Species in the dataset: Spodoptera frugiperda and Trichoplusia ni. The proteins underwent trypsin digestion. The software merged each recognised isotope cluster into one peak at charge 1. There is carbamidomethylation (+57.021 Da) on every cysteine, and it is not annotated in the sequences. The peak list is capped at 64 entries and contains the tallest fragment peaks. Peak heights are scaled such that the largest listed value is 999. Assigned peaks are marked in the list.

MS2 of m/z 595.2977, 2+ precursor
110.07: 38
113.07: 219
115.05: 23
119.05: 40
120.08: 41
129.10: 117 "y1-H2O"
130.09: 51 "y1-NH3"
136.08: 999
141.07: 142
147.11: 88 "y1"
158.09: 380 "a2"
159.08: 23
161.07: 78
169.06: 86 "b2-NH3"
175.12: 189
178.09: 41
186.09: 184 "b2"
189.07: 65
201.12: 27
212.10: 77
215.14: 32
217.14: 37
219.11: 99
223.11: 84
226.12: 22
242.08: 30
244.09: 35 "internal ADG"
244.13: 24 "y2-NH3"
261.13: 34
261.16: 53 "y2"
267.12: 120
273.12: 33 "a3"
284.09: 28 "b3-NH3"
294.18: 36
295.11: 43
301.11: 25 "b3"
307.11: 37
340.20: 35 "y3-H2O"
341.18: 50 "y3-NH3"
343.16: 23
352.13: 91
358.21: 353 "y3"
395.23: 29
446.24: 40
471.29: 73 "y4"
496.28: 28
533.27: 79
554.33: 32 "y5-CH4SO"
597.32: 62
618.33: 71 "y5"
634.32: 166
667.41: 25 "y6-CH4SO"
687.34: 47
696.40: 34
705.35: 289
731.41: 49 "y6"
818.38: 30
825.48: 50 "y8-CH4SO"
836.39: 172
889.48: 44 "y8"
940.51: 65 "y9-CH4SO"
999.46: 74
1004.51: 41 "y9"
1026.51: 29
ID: NADGTIM(ox)LPNK (confidence 99%)
Chemical formula: C49H84N14O18S
Explained intensity: 35%
Bond coverage: 8 of 10
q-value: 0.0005
Neutral mass: 1188.581 Da
Residues the ladder does not order: N1-A2, G4-T5